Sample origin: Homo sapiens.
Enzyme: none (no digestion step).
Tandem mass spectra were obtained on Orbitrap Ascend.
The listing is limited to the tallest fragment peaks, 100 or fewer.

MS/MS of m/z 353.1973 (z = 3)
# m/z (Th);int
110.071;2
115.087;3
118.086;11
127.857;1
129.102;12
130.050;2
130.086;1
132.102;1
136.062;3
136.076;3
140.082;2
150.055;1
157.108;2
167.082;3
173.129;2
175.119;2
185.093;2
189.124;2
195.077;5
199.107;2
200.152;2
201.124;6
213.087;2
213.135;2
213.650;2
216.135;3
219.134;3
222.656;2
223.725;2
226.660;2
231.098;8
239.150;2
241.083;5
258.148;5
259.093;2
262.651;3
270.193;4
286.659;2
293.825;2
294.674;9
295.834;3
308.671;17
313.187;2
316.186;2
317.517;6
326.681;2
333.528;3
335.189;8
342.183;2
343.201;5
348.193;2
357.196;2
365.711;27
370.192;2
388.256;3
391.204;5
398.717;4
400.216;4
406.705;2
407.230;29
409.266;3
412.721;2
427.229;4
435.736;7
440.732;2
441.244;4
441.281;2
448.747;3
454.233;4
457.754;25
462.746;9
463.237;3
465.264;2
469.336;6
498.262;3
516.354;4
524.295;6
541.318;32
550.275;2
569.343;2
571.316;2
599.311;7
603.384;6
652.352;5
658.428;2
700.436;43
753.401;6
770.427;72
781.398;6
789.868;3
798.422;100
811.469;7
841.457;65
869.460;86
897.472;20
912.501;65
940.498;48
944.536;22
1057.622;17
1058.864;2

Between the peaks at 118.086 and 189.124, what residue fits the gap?
The interval measures 71.038 and matches alanine (A), residue mass 71.037.

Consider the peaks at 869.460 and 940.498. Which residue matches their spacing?
Gap 71.038: alanine (A), residue mass 71.037.

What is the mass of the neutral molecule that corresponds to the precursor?
(m/z − 1.00728) × 3 = 1056.570 Da.

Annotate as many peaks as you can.
  118.086 y1 +V
  189.124 y2 +A
  270.193 b2 +RL
  213.650 b3^2 +R
  541.318 b4 +D
  798.422 b6 +QE
  869.460 b7 +A
  940.498 b8 +A
  409.266 b3-NH3
  524.295 b4-NH3
  262.651 b4-NH3^2
  652.352 b5-NH3
  326.681 b5-NH3^2
  781.398 b6-NH3
  391.204 b6-NH3^2
  770.427 a6
  912.501 a8

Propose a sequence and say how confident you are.
RLRDQEAAV
Reliability: almost certain, 99%

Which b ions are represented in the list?
b2, b3, b4, b6, b7 and b8.

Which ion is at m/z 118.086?
The identity of the m/z 118.086 peak is y1: the last residue (V), charge 1+.

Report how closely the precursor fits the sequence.
The calculated m/z comes out at 353.1965, for an error of +2.3 ppm.

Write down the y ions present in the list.
y1 and y2.